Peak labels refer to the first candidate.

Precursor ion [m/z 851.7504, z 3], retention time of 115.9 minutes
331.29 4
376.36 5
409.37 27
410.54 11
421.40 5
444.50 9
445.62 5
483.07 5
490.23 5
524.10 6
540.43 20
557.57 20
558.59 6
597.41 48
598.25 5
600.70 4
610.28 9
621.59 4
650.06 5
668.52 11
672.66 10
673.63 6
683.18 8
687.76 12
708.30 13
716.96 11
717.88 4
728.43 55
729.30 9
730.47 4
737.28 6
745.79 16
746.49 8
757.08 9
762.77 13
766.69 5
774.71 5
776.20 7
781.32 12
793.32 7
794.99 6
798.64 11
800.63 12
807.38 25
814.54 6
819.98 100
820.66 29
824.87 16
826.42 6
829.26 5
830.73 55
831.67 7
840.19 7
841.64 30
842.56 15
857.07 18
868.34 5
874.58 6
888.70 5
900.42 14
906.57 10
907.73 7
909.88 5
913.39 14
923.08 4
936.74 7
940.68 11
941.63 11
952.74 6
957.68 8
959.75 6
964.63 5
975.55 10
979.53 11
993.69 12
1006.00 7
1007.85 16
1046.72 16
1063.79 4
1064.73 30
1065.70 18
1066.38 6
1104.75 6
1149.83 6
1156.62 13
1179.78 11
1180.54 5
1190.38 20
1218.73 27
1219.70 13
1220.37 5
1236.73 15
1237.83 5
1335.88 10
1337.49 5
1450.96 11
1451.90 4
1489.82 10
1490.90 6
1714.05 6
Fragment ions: y3 +PHR at 409.37 | y4 +M at 540.43 | y5 +G at 597.41 | y6 +M at 728.43 | y7 +I at 841.64 | y7²⁺ at 421.40 | y8 +V at 940.68 | y10 +DY at 1218.73 | y13 +N[+0.9840]GV at 1489.82 | y13²⁺ at 745.79 | y14²⁺ +A at 781.32 | y15²⁺ +S at 824.87 | b1 +[+229.1629]-T at 331.29 | b2 +I at 444.50 | b3 +I at 557.57 | b4 +D at 672.66 | b6 +M[+15.9949]S at 906.57 | b7 +S at 993.69 | b8 +A at 1064.73 | b9 +N[+0.9840] at 1179.78 | b10 +G at 1236.73 | b11 +V at 1335.88 | b11²⁺ at 668.52 | b12 +D at 1450.96 | b13²⁺ +Y at 807.38 | b14²⁺ +V at 857.07 | b17²⁺ +IMG at 1007.85 | b20²⁺ +MPH at 1190.38 | b6-H2O at 888.70 | b7-H2O at 975.55 | b12-H2O²⁺ at 716.96 | b13-H2O²⁺ at 798.64 | y10²⁺ or b10-H2O²⁺ at 610.28 | b8-H2O or y19-H2O²⁺ at 1046.72 | b3 iso1 at 558.59 | y5 iso1 at 598.25 | y6 iso1 at 729.30 | y7 iso1 at 842.56 | b6 iso1 at 907.73 | b8 iso1 at 1065.70 | y10 iso1 at 1219.70 | b10 iso1 at 1237.83 | b12 iso1 at 1451.90 | y13 iso1 at 1490.90
Leading candidate: [+229.1629]-TIIDM[+15.9949]SSAN[+0.9840]GVDYVIMGMPHR
Reliability: 98%
Mods: a TMT 6/10/11-plex tag on the N-terminus, oxidation on M5 and deamidation on N9 | Explained intensity: 54% | Bonds covered: 18 of 20 | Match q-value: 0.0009 | Source protein: 2-oxoglutarate dehydrogenase complex component E1 (Ogdh, Q60597) | Location: 292-312 | Taxon: Mus musculus | Neutral mass: 2552.229 Da | Residues whose order the peaks leave open: M5-S6, P19-H20

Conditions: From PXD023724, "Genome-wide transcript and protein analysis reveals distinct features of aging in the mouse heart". Taxon: Mus musculus. Conditions of this sample: strain: Diversity Outbred; material: heart; mixed in run: 10 mice of ages 6, 12 and 18 months, both sexes. Enzyme used for proteolysis: trypsin. Tandem mass spectra were obtained on Orbitrap Fusion by means of CID fragmentation. Fragments were measured at unit resolution, so match them within 0.5 m/z.